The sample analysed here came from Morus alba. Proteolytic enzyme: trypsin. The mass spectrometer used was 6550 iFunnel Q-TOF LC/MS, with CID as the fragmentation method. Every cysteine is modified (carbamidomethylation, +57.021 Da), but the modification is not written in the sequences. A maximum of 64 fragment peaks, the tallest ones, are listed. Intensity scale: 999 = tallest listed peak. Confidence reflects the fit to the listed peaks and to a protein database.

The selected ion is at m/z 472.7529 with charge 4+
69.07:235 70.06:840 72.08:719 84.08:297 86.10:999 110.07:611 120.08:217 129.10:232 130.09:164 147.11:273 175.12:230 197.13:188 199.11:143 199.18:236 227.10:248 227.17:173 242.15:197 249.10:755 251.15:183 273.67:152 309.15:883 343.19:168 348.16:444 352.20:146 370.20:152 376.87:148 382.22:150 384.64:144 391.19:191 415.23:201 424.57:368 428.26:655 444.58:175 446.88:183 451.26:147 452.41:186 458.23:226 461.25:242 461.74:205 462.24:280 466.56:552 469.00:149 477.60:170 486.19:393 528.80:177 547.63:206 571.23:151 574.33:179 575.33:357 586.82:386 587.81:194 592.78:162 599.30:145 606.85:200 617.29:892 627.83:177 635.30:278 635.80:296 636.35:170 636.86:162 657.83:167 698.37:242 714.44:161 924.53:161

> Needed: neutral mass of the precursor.
1886.982 Da; that is (m/z − 1.00728) times 4.

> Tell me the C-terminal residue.
It is arginine (R).

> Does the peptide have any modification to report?
Yes. The peptide carries the following: cyclisation to pyroglutamate on the N-terminus.

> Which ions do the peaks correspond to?
175.12 y_1 | 391.19 y_3 | 617.29 y_5 | 309.15 y_5²⁺ | 657.83 y_11²⁺ | 249.10 b_2 | 348.16 b_3 | 461.25 b_4 | 574.33 b_5 | 461.74 b_8²⁺ | 586.82 b_10²⁺ | 636.35 b_11²⁺ | 424.57 b_11³⁺ | 627.83 b_11-NH3²⁺ | 197.13 int VP | 199.11 int PE-CO | 227.10 int PE | 251.15 int HI | 462.24 int LPNH | 599.30 int PNHIH | 698.37 int PNHIHV | 70.06 P immonium | 72.08 V immonium | 86.10 L/I immonium | 110.07 H immonium

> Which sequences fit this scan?
(pyro)-QHVILPNHIHVPESER
Estimated probability: 99%
Other contenders: n/a

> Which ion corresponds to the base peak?
The ion observed at m/z 86.10 is L/I immonium. It represents the immonium ion of leucine or isoleucine.

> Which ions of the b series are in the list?
b2, b3, b4, b5, b8, b10 and b11.

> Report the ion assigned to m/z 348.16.
That's b_3 at m/z 348.16, in other words the first 3 residues (QHV), charge 1+.

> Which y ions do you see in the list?
y1, y3, y5 and y11.